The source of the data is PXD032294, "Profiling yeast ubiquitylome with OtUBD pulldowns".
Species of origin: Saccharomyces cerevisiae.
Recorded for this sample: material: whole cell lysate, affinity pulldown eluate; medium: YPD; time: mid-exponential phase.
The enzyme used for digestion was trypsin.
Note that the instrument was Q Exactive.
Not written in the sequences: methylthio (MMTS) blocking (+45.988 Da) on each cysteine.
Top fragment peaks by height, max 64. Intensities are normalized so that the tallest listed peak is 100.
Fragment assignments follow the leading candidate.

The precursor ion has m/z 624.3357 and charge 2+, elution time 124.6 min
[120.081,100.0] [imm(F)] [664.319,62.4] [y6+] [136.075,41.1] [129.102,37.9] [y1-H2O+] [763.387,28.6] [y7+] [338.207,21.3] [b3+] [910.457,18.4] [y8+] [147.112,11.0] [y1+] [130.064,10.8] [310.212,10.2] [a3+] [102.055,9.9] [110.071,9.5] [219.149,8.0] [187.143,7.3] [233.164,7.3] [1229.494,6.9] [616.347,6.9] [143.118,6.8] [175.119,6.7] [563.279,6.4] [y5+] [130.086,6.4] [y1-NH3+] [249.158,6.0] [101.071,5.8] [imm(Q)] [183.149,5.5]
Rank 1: [Gln->pyro-Glu]-QLIFVTNNSTK (confidence 99%)
Modified residues: cyclisation to pyroglutamate on the N-terminus
Elemental formula: C56H90N14O18
Calculated monoisotopic mass: 1246.6558 Da
Intensity explained: 70%
Bond coverage: 5 of 10
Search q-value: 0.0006
Protein: 4-nitrophenylphosphatase (PHO13, P19881)
Measured neutral mass: 1246.657 Da
Order not fixed by the main ion series: Q1-I3, N7-T10